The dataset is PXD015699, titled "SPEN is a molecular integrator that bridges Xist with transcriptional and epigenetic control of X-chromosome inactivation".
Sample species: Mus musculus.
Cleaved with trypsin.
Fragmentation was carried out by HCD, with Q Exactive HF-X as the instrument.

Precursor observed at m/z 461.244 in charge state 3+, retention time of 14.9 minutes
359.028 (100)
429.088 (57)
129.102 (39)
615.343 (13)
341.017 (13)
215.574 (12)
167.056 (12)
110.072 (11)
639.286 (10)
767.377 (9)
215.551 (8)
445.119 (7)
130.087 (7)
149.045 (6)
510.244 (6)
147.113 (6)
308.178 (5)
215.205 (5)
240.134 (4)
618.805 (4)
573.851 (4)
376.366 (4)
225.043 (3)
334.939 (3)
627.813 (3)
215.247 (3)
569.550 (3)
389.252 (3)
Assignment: RHSEEKPEGGKK (highly likely)
Mods: none; Formula: C57H96N20O20; Calculated mass: 1380.7110 Da; Matched intensity: 30%; Source protein: Periphilin-1 C-terminal domain-containing protein (Pphln1-ps1, Q9CZ70); Precursor neutral mass: 1380.710 Da; Order not fixed by the main ion series: R1-E4, P7-E8, G9-K11
Assigned peaks: [(110.07, "imm(H)"), (129.10, "y1-H2O"), (130.09, "y1-NH3"), (147.11, "y1"), (308.18, "y6^2"), (389.25, "y4"), (510.24, "b4"), (615.34, "y6"), (639.29, "b5"), (767.38, "b6")]